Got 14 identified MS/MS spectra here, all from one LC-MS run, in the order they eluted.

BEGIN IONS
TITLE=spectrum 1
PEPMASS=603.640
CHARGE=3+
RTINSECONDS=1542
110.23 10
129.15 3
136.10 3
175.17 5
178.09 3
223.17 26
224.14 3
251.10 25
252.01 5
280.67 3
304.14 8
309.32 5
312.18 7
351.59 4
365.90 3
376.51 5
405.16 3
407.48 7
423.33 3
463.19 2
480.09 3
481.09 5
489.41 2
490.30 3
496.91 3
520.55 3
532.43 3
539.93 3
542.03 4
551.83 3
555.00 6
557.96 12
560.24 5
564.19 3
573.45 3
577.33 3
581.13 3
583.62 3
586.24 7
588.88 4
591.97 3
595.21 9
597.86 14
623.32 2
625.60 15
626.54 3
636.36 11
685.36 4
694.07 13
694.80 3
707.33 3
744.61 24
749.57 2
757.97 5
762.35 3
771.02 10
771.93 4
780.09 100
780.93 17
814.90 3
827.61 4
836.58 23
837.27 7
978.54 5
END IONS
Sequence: HLATHGLTPEEYRER (prob. 0.99)
Matched peaks: 110.23 -> H immonium; 136.10 -> Y immonium; 175.17 -> y1; 223.17 -> a2; 251.10 -> b2; 365.90 -> b7(2+); 405.16 -> b4-H2O; 423.33 -> b4; 557.96 -> y14(3+); 560.24 -> b5; 597.86 -> precursor-H2O(3+); 623.32 -> y4; 625.60 -> y10(2+); 694.07 -> y11(2+); 744.61 -> y12(2+) or b13-H2O(2+); 771.02 -> y13-H2O(2+); 780.09 -> y13(2+); 836.58 -> y14(2+); 978.54 -> y7

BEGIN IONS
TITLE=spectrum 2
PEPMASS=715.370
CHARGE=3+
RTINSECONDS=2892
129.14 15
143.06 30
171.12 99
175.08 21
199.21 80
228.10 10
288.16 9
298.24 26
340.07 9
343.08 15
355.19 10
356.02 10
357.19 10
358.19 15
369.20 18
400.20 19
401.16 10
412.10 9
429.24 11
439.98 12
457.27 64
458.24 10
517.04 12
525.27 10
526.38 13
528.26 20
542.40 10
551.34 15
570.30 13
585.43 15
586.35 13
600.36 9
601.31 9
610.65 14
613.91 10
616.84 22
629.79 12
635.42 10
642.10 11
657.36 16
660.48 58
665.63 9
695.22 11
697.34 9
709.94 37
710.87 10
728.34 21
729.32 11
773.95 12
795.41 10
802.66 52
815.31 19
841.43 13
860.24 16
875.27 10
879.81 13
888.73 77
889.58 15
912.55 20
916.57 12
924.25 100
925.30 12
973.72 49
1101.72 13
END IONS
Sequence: VVVAGDGQVSMGQTVMKPNAR (prob. 0.99)
Matched peaks: 171.12 -> a2; 175.08 -> y1; 199.21 -> b2; 228.10 -> y2-H2O; 298.24 -> b3; 369.20 -> b4; 457.27 -> y4; 458.24 -> y4 M+1; 585.43 -> y5; 616.84 -> y11(2+); 660.48 -> y12(2+); 665.63 -> b14(2+); 709.94 -> y13(2+); 773.95 -> y14(2+); 802.66 -> y15(2+); 815.31 -> y7; 860.24 -> y16(2+); 888.73 -> y17(2+); 912.55 -> b10; 916.57 -> y8; 924.25 -> y18(2+); 973.72 -> y19(2+); 1101.72 -> y10

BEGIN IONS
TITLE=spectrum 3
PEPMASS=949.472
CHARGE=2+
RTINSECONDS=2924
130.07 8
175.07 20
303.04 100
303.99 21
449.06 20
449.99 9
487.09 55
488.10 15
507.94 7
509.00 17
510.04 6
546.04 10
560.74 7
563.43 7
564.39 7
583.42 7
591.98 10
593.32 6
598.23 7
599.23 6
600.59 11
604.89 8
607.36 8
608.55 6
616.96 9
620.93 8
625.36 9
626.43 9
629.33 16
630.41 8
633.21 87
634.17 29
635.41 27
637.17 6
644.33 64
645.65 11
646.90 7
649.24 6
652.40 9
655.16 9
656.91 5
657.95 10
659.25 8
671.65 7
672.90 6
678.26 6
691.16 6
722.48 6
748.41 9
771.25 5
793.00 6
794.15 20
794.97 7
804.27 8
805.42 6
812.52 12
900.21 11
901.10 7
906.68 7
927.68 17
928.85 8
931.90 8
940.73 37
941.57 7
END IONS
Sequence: (-17.03)-QAEALRGQALENATGTER (prob. 0.90)
Matched peaks: 175.07 -> y1; 633.21 -> b12(2+); 652.40 -> b6; 691.16 -> b7-H2O; 748.41 -> y7; 794.15 -> y15(2+); 940.73 -> precursor-H2O(2+)

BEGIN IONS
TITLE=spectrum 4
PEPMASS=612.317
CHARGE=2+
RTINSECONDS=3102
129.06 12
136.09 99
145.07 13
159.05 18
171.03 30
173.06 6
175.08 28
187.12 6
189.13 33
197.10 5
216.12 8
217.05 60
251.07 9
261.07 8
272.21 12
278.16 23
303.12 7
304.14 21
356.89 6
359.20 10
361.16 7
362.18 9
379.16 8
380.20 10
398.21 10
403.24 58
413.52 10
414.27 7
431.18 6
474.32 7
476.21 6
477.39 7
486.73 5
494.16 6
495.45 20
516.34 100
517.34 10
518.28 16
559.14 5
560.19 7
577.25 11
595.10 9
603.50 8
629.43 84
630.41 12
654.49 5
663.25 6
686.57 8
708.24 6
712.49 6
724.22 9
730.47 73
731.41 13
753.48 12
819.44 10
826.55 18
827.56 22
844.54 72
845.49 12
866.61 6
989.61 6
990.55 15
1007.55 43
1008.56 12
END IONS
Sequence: TDYNTLIVER (prob. 0.99)
Matched peaks: 136.09 -> Y immonium; 175.08 -> y1; 189.13 -> a2; 217.05 -> b2; 304.14 -> y2; 362.18 -> b3-H2O; 380.20 -> b3; 403.24 -> y3; 476.21 -> b4-H2O; 494.16 -> b4; 495.45 -> y8-H2O(2+); 516.34 -> y4; 517.34 -> y4 M+1; 577.25 -> b5-H2O; 595.10 -> b5; 603.50 -> precursor-H2O(2+); 629.43 -> y5; 630.41 -> y5 M+1; 708.24 -> b6; 712.49 -> y6-H2O; 730.47 -> y6; 731.41 -> y6 M+1; 826.55 -> y7-H2O; 827.56 -> y7-NH3; 844.54 -> y7; 845.49 -> y7 M+1; 989.61 -> y8-H2O; 990.55 -> y8-NH3; 1007.55 -> y8; 1008.56 -> y8 M+1

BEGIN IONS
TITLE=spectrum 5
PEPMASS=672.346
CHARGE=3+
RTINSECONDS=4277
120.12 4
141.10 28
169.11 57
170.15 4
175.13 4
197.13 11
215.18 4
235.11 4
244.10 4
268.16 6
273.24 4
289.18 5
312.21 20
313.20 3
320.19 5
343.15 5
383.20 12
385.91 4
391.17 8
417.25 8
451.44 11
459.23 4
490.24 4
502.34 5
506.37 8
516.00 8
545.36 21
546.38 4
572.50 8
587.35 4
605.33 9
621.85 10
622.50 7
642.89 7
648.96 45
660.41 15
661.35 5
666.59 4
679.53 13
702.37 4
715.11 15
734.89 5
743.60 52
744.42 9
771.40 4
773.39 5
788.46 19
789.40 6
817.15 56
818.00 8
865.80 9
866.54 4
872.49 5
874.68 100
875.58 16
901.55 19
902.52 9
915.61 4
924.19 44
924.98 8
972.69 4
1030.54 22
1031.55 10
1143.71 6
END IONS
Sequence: APVDFGADVIELQDKQNR (prob. 0.99)
Matched peaks: 120.12 -> F immonium; 141.10 -> a2; 169.11 -> b2; 175.13 -> y1; 268.16 -> b3; 273.24 -> y4(2+); 289.18 -> y2; 383.20 -> b4; 417.25 -> y3; 451.44 -> y7(2+); 502.34 -> a5; 516.00 -> y8(2+); 545.36 -> y4; 546.38 -> y4 M+1; 572.50 -> y9(2+); 587.35 -> b6; 605.33 -> b12-H2O(2+); 621.85 -> y10(2+); 648.96 -> y17(3+); 660.41 -> y5; 661.35 -> y5 M+1; 679.53 -> y11(2+); 715.11 -> y12(2+); 743.60 -> y13(2+); 771.40 -> y6-NH3; 773.39 -> b8; 788.46 -> y6; 789.40 -> y6 M+1; 817.15 -> y14(2+); 872.49 -> b9; 874.68 -> y15(2+); 901.55 -> y7; 902.52 -> y7 M+1; 924.19 -> y16(2+); 972.69 -> y17(2+); 1030.54 -> y8; 1031.55 -> y8 M+1; 1143.71 -> y9

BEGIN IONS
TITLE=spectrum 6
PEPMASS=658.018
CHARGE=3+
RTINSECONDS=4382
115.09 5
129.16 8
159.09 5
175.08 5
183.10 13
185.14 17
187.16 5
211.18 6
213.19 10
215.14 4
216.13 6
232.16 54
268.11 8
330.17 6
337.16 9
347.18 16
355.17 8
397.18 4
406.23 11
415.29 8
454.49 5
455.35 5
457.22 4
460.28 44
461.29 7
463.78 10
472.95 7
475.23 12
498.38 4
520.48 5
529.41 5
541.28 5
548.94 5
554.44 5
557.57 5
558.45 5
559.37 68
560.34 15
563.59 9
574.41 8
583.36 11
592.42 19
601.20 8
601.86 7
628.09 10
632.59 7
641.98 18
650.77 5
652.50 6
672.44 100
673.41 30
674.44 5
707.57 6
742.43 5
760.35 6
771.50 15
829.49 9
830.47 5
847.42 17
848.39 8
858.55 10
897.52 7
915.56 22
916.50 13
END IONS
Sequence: SKGSDPSTSPLGSVIVLDGR (prob. 0.99)
Matched peaks: 175.08 -> y1; 215.14 -> y2-NH3; 216.13 -> b2; 232.16 -> y2; 347.18 -> y3; 457.22 -> b5-H2O; 460.28 -> y4; 461.29 -> y4 M+1; 463.78 -> b10-H2O(2+); 472.95 -> b10(2+); 475.23 -> b5; 529.41 -> b11(2+); 541.28 -> y5-H2O; 559.37 -> y5; 560.34 -> y5 M+1; 563.59 -> y11(2+); 592.42 -> b13-H2O(2+); 601.20 -> b13(2+); 641.98 -> b14-H2O(2+); 650.77 -> b14(2+); 672.44 -> y6; 673.41 -> y6 M+1; 707.57 -> b15(2+); 742.43 -> b8-H2O; 760.35 -> b8; 771.50 -> y7; 829.49 -> b9-H2O; 847.42 -> b9; 848.39 -> b9 M+1; 858.55 -> y8; 897.52 -> y9-H2O; 915.56 -> y9; 916.50 -> y9 M+1

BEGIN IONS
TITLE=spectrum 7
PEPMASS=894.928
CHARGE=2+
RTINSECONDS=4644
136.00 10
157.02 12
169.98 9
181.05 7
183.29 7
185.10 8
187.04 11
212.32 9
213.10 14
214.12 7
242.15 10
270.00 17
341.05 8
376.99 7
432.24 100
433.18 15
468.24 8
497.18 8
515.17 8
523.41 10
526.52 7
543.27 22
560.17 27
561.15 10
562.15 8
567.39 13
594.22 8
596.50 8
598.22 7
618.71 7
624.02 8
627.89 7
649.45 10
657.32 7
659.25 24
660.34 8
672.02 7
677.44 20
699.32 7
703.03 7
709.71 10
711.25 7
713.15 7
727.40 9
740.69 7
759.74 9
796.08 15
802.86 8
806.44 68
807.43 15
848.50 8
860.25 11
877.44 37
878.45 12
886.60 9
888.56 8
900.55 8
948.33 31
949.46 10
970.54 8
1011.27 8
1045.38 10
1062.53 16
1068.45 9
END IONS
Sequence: ALGPDSWNAAFVQPC(+57.02)R (prob. 0.99)
Matched peaks: 157.02 -> y1-H2O or a2; 185.10 -> b2; 242.15 -> b3; 432.24 -> y3; 433.18 -> y3 M+1; 543.27 -> y4-NH3; 560.17 -> y4; 561.15 -> y4 M+1; 659.25 -> y5; 660.34 -> y5 M+1; 699.32 -> a7; 727.40 -> b7; 802.86 -> y14(2+); 806.44 -> y6; 807.43 -> y6 M+1; 877.44 -> y7; 878.45 -> y7 M+1; 948.33 -> y8; 949.46 -> y8 M+1; 1062.53 -> y9

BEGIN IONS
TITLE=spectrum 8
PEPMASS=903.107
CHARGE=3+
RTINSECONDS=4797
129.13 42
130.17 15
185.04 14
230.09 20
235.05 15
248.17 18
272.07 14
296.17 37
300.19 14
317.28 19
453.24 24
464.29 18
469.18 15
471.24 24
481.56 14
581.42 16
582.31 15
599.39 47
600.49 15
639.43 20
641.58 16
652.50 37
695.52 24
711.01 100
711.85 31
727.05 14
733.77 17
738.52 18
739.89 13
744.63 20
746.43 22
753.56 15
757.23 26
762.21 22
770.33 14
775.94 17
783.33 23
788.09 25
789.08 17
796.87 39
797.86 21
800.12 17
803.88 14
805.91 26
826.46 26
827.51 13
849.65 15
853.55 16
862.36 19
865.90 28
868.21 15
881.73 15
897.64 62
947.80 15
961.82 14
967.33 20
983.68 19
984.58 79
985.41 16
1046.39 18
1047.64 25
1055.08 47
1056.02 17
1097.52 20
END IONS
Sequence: DNKLQPHEFQGGTASISNMGMFGIK (prob. 0.99)
Matched peaks: 129.13 -> y1-H2O; 230.09 -> b2; 300.19 -> b5(2+) or y3-NH3; 317.28 -> y3; 453.24 -> b4-H2O; 464.29 -> y4; 471.24 -> b4; 581.42 -> b5-H2O; 599.39 -> b5; 600.49 -> b5 M+1; 652.50 -> y6; 727.05 -> b13(2+) or y15-H2O(2+); 753.56 -> b14-H2O(2+); 783.33 -> y7; 796.87 -> b15-H2O(2+); 800.12 -> y16(2+); 805.91 -> b15(2+); 862.36 -> b16(2+); 897.64 -> y8; 984.58 -> y9; 985.41 -> y9 M+1; 1055.08 -> y20(2+); 1097.52 -> y10

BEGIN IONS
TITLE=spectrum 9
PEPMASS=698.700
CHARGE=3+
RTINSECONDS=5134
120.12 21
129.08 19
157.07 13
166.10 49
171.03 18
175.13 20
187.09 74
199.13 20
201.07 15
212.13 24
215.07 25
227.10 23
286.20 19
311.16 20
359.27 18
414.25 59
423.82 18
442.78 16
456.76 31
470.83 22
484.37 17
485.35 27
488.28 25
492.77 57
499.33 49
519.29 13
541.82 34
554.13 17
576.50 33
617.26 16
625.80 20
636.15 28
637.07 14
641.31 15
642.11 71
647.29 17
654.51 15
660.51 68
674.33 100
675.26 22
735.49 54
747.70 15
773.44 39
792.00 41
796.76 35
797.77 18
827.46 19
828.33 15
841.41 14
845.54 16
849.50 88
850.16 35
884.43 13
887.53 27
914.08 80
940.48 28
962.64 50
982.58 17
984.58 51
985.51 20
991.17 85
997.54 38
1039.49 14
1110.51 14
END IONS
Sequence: LGPEDITRDIPNVGEEALR (prob. 0.99)
Matched peaks: 157.07 -> y1-H2O; 171.03 -> b2; 175.13 -> y1; 359.27 -> y3; 488.28 -> y4; 492.77 -> y9(2+); 499.33 -> b9(2+); 617.26 -> y5; 642.11 -> y17(3+); 674.33 -> y6; 675.26 -> y6 M+1; 735.49 -> y13(2+); 773.44 -> y7; 792.00 -> y14(2+); 849.50 -> y15(2+); 887.53 -> y8; 914.08 -> y16(2+); 962.64 -> y17(2+); 984.58 -> y9; 985.51 -> y9 M+1; 991.17 -> y18(2+); 997.54 -> b9; 1110.51 -> b10

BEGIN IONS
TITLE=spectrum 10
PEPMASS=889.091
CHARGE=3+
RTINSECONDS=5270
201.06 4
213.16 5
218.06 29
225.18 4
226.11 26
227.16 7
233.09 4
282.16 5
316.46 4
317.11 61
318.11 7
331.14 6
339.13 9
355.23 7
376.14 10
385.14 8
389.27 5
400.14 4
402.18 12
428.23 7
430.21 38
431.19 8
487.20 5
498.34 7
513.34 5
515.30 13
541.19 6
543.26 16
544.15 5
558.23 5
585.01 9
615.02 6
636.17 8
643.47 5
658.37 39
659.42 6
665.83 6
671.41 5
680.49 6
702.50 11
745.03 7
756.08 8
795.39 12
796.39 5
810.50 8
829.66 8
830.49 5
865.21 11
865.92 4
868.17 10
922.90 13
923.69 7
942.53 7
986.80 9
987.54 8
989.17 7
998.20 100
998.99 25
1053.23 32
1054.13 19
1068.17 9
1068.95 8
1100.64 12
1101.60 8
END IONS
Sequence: GC(+57.02)VILQPYDMEMGAGTFHPATTLR (prob. 0.99)
Matched peaks: 218.06 -> b2; 317.11 -> b3; 389.27 -> y3; 402.18 -> a4; 430.21 -> b4; 431.19 -> b4 M+1; 515.30 -> a5; 543.26 -> b5; 544.15 -> b5 M+1; 615.02 -> y12(2+); 658.37 -> y6; 659.42 -> y6 M+1; 680.49 -> y13(2+); 745.03 -> y14(2+); 795.39 -> y7; 796.39 -> y7 M+1; 810.50 -> y15(2+); 868.17 -> y16(2+); 942.53 -> y8; 998.20 -> y18(2+); 1053.23 -> b19(2+); 1100.64 -> y10; 1101.60 -> y10 M+1

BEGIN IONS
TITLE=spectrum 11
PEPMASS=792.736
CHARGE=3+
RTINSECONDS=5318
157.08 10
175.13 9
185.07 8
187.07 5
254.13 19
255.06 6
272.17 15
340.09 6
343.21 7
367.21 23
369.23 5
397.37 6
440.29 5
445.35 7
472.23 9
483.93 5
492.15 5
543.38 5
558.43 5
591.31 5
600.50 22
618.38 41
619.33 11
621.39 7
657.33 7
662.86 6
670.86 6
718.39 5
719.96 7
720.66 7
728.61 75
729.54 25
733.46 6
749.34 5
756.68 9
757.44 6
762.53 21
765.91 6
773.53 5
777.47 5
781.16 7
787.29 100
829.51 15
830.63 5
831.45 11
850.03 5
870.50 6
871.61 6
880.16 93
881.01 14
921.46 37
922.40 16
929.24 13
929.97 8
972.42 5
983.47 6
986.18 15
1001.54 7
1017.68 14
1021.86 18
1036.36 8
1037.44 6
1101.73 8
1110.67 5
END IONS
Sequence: RGESFRIPGIQVDGMDVLAC(+57.02)R (prob. 0.99)
Matched peaks: 157.08 -> y1-H2O; 175.13 -> y1; 343.21 -> b3; 367.21 -> b6(2+) or y6(2+); 472.23 -> b8(2+); 618.38 -> y5; 619.33 -> y5 M+1; 621.39 -> b11(2+); 670.86 -> b12(2+); 728.61 -> b13(2+); 765.91 -> y14(2+); 829.51 -> b7-NH3; 830.63 -> b7-NH3 M+1; 880.16 -> b16(2+); 921.46 -> y8; 922.40 -> y8 M+1; 929.24 -> b17(2+); 983.47 -> b9-NH3; 986.18 -> b18(2+); 1017.68 -> y18(2+); 1021.86 -> b19(2+); 1036.36 -> y9; 1037.44 -> y9 M+1; 1110.67 -> y20(2+)

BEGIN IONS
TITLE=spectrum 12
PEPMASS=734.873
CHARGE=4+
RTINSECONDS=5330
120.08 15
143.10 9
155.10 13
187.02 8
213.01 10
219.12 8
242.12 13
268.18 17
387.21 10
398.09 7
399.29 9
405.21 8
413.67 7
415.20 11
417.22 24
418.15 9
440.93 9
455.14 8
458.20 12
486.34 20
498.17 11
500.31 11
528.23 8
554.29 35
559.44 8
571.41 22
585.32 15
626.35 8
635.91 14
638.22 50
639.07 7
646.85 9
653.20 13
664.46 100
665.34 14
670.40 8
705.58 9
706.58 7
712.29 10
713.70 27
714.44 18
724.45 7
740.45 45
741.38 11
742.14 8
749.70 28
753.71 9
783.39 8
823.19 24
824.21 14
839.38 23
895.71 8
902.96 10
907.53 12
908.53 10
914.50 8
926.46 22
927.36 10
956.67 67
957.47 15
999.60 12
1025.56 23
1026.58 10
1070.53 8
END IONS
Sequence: LKDGNPDSVVPGLFAVGEAAC(+57.02)VSVHGANR (prob. 0.99)
Matched peaks: 120.08 -> F immonium; 242.12 -> b2; 399.29 -> y4-H2O; 417.22 -> y4; 418.15 -> y4 M+1; 528.23 -> b5; 554.29 -> y5; 571.41 -> y11(2+); 635.91 -> y12(2+); 638.22 -> y19(3+); 646.85 -> b13(2+); 653.20 -> y6; 664.46 -> y13(2+); 713.70 -> y14(2+); 740.45 -> y7 or b7; 749.70 -> y15(2+); 823.19 -> y16(2+); 839.38 -> y8; 926.46 -> b9; 927.36 -> b9 M+1; 956.67 -> y19(2+); 999.60 -> y9; 1025.56 -> b10; 1026.58 -> b10 M+1; 1070.53 -> y10

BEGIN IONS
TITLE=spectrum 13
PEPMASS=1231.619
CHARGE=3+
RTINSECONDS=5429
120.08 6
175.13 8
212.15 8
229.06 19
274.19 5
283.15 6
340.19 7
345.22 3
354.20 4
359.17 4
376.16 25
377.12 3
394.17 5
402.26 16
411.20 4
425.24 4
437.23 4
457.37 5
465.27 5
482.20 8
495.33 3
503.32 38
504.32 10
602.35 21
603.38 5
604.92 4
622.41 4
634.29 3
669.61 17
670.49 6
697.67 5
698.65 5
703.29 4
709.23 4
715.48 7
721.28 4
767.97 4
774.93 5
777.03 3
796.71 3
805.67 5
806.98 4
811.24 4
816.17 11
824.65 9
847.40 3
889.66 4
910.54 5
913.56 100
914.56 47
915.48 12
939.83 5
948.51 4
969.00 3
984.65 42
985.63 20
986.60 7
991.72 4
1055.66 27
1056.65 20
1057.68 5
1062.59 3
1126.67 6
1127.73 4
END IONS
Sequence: NNFFGSAPLRNDTNVFTSTGGTGPNAAAPTLVTGAVR (prob. 0.99)
Matched peaks: 120.08 -> F immonium; 175.13 -> y1; 212.15 -> b2-NH3; 229.06 -> b2; 274.19 -> y2; 345.22 -> y3; 359.17 -> b3-NH3; 376.16 -> b3; 377.12 -> b3 M+1; 402.26 -> y4; 457.37 -> y9(2+); 503.32 -> y5; 504.32 -> y5 M+1; 602.35 -> y6; 603.38 -> y6 M+1; 669.61 -> y14(2+); 715.48 -> y7; 721.28 -> b7-NH3; 774.93 -> b14(2+); 777.03 -> y17(2+); 805.67 -> y18(2+); 824.65 -> b15(2+); 913.56 -> y9; 914.56 -> y9 M+1; 948.51 -> b9; 984.65 -> y10; 985.63 -> y10 M+1; 1055.66 -> y11; 1056.65 -> y11 M+1; 1126.67 -> y12; 1127.73 -> y12 M+1

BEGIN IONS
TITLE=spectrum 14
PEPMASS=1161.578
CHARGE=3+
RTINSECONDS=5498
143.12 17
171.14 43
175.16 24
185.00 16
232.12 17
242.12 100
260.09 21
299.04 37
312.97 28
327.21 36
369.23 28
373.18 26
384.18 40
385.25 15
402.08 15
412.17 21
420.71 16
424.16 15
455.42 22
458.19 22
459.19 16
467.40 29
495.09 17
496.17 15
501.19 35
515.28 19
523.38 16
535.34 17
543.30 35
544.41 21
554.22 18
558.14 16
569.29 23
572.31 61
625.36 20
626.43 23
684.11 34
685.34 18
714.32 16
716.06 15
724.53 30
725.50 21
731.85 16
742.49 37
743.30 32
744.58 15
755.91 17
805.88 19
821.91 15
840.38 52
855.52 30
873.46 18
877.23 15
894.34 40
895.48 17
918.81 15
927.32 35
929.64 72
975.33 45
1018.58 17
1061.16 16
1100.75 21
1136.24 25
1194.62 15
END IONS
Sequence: AVALGMQAIANGDATIVVAGGQESMSLSPHAQTMR (prob. 0.90)
Matched peaks: 143.12 -> a2; 171.14 -> b2; 175.16 -> y1; 242.12 -> b3; 412.17 -> b5; 420.71 -> y7(2+); 515.28 -> a6; 535.34 -> y4; 543.30 -> b6; 742.49 -> b8; 840.38 -> y7; 855.52 -> b9; 894.34 -> y17(2+); 927.32 -> y8; 1100.75 -> y21(2+); 1136.24 -> y22(2+); 1194.62 -> b13-H2O

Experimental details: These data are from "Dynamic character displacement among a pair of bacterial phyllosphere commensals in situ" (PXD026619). Species listed for the study: Rhizobium sp. Leaf68 and Sphingomonas sp. Leaf257. The peptides result from digestion with trypsin. Instrument: Orbitrap Fusion; fragmentation: HCD. Fragments were measured at unit resolution, so match them within 0.5 m/z.